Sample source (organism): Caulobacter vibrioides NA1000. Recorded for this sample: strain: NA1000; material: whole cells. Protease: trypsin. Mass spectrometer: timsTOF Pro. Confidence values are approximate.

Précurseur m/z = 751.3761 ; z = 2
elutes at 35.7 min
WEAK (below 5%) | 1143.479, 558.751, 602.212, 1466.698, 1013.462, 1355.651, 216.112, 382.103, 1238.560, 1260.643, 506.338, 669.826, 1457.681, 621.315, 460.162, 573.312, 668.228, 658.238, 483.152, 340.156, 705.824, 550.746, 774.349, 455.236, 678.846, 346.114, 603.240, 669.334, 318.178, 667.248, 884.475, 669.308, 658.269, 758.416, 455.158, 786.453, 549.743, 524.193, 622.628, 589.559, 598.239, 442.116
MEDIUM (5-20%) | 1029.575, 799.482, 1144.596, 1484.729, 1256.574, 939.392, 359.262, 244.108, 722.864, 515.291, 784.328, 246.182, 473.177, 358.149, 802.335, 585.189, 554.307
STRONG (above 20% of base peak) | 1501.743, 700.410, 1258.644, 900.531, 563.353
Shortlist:
#1 GWNDETVHGFLVK, probability 0.99
Modifications: none
Elemental formula: C69H100N18O20
Precursor error: +1.0 ppm
Intensity explained: 80%
Backbone bonds with an ion: 12 of 12
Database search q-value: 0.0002
Source protein: Acylamino-acid-releasing enzyme (CCNA_02065, A0A0H3C9P9)
Location: 445-457
Measured neutral mass: 1500.738 Da
Labelled peaks: a2 (216.11), b2 (244.11), y2 (246.18), b3 (358.15), y3 (359.26), b4 (473.18), y4 (506.34), y9++ (515.29), y5 (563.35), b5-NH3 (585.19), b5 (602.21), y11-NH3++ (621.32), b12-H2O++ (669.31), y6 (700.41), y12++ (722.86), b7-H2O (784.33), y7 (799.48), b7 (802.34), y8 (900.53), b8 (939.39), y9 (1029.58), b10 (1143.48), y10 (1144.60), b11-H2O (1238.56), b11 (1256.57), y11 (1258.64), b12 (1355.65), precursor (1501.74)